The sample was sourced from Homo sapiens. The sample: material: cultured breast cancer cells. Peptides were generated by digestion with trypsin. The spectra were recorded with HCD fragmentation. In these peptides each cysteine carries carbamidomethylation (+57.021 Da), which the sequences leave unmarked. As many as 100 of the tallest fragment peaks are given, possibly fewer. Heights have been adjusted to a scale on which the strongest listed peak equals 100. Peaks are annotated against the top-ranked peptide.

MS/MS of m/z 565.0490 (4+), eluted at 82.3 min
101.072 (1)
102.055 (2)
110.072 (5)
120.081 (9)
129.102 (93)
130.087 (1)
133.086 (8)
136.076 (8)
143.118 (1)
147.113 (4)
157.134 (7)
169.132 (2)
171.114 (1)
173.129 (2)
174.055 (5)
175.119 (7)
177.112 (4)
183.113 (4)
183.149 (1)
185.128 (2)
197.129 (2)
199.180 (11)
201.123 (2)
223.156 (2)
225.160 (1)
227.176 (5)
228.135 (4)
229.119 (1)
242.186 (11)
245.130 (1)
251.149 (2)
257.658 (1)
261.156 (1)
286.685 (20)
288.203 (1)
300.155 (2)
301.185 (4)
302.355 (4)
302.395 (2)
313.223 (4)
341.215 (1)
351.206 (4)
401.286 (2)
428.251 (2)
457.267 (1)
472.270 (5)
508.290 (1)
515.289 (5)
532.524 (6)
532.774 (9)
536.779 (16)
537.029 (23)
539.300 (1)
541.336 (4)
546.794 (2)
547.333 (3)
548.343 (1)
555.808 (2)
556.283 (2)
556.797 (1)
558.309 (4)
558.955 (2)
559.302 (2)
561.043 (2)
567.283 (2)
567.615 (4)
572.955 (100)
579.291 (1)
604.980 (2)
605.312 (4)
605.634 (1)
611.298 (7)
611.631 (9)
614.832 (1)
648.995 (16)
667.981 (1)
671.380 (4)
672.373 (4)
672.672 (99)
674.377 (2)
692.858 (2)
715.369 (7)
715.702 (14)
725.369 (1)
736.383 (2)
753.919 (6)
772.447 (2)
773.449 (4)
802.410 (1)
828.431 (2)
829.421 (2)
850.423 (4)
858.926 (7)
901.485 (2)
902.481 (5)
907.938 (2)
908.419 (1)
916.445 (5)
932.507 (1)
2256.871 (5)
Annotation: y1 = 175.119, y4²⁺ = 286.685, y5²⁺ = 351.206, y7²⁺ = 472.270, y13²⁺ = 858.926, y13³⁺ = 572.955, y14²⁺ = 916.445, y14³⁺ = 611.298, y15³⁺ = 648.995, y16³⁺ = 672.672, y17³⁺ = 715.369, y17⁴⁺ = 536.779, b2 = 242.186, b3 = 313.223, b5 = 541.336, y13-NH3²⁺ = 850.423, y14-NH3²⁺ = 907.938, b2-NH3 = 225.160, internal AL-CO = 157.134, internal AL = 185.128, internal LD-CO = 201.123, internal LD = 229.119, internal ALD = 300.155, internal KALD = 428.251, Imm-Q = 101.072, Imm-E = 102.055, y17⁴⁺ isotope = 537.029, y14³⁺ isotope = 611.631, y17³⁺ isotope = 715.702
Suggested sequence: LKALDPMMEREIEELRQR, 99%
Modified residues: none; Calculated monoisotopic mass: 2256.1719 Da; Source protein: Serine/threonine-protein kinase 3 (STK3, Q13188); Protein positions: 452-469; Measured neutral mass: 2256.167 Da; Order not shown by the fragments: P6-E11, I12-E13, L15-Q17